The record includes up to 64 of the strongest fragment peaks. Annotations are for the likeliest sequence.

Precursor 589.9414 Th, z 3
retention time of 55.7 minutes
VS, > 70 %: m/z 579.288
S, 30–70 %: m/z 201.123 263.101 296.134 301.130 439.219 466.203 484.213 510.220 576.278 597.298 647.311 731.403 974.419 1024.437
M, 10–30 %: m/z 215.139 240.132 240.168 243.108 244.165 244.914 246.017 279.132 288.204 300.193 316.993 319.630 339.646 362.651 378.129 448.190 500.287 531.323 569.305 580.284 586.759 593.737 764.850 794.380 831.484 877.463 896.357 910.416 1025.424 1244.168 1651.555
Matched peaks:
b5-H2O	579.288
b4	484.213
y8	1024.437
SI internal	201.123
b4-H2O	466.203
y3	439.219
b2	296.134
y5	647.311
HY internal	301.130
b5	597.298
b8	974.419
y4	576.278
FD internal	263.101
y6	794.380
FDD internal	378.129
a5	569.305
Possible sequences:
1. (+57.02)-HTTSIFDDFAHYEK: 55%
2. H(+57.02)TTSIFDDFAHYEK: 15%
Neutral mass: 1766.802 Da

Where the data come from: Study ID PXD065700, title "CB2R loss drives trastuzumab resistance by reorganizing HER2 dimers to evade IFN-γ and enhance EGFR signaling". Source organism: Homo sapiens. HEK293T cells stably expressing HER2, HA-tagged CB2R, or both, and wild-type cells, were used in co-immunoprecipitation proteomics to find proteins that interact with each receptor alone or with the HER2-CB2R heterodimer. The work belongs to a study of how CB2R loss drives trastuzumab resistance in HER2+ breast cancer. The protease used was trypsin. The instrument was Q Exactive, and the fragmentation method was HCD.